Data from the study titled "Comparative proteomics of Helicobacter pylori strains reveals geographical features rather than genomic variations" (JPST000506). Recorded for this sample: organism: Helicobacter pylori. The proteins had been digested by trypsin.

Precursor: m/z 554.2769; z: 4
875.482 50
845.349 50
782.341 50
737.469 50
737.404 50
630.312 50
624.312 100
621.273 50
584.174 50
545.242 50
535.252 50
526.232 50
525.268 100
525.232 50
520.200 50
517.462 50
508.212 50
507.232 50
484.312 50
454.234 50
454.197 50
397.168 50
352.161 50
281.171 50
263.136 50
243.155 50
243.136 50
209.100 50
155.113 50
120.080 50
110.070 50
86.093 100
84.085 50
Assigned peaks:
875.482 y9
454.197 b4
525.232 b5 +A
624.312 b6 +V
737.404 b7 +I
507.232 b5-18
508.212 b5-17
526.232 b10-18^2
110.070 H immonium
Top hit: HTTNAVIC[Carbamidomethyl]DGAGAASALETGVAK [uncertain, 60%]; alternatively none of these [uncertain, 40%]
Measured neutral mass: 2213.078 Da